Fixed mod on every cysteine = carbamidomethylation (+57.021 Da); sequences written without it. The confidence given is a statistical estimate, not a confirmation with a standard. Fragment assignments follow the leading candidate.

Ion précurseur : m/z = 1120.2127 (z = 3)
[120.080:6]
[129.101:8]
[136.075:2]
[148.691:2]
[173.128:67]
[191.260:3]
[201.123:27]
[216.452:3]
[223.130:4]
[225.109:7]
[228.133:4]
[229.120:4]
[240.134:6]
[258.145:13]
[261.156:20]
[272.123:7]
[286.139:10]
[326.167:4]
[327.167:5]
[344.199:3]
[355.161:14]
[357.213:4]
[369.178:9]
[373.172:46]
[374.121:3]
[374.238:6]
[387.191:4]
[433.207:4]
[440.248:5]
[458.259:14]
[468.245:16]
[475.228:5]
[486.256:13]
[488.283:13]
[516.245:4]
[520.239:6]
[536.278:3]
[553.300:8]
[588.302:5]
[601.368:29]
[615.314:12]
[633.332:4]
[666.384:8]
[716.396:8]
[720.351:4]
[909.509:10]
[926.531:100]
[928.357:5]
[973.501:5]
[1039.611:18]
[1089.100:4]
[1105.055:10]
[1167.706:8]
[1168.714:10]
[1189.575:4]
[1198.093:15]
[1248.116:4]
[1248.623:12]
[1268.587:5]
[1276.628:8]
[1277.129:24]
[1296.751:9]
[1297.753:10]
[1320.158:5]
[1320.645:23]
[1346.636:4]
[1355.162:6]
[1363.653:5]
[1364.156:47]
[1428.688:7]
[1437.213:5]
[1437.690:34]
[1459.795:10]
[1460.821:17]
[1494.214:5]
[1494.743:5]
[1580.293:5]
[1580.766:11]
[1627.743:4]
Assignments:
- 261.16: y2 +NK
- 374.24: y3 +I
- 488.28: y4 +N
- 601.37: y5 +L
- 716.40: y6 +D
- 926.53: y8 +PL
- 1039.61: y9 +I
- 1167.71: y10 +K
- 1296.75: y11 +E
- 1459.80: y12 +Y
- 973.50: y16++
- 1248.12: y21++
- 1276.63: y22++ +G
- 1320.16: y23++ +S
- 1363.65: y24++ +S
- 1437.21: y25++ +F
- 201.12: b2 +TV
- 258.15: b3 +G
- 373.17: b4 +D
- 486.26: b5 +I
- 633.33: b6 +F
- 720.35: b7 +S
- 129.10: y1-H2O
- 357.21: y3-NH3
- 909.51: y8-NH3
- 1355.16: y24-NH3++
- 1428.69: y25-NH3++
- 240.13: b3-H2O
- 355.16: b4-H2O
- 468.25: b5-H2O
- 615.31: b6-H2O
- 173.13: a2
- 458.26: a5
- 228.13: int LN
- 229.12: int DI
- 272.12: int VGD
- 286.14: int GDI
- 374.12: int DEE
- 433.21: int GDIF
- 553.30: int PLDLN
- 666.38: int PLDLNI
- 120.08: immonium F
- 136.08: immonium Y
- 1168.71: y10 isotope
- 1248.62: y21++ isotope
- 1297.75: y11 isotope
ID: TVGDIFSSGTGEFDEEEVYEKIPLDLNINK
Confidence: confident, 99%
Other possibilities: nothing close
PTMs: none; Share of listed intensity explained: 68%; Cleavages seen: 19 of 29; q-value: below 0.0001; Order taken from the database: T1-V2, T10-D14, E15-V18, P23-L24, N29-K30

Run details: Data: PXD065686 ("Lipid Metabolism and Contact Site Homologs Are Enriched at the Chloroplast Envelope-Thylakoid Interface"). The sample comes from Lathyrus oleraceus. Conditions of this sample: material: chloroplast membrane fraction; extract: sucrose gradient membrane fraction, in-gel tryptic digest. Proteolysis: trypsin. Measurements were performed with Orbitrap Eclipse as the instrument.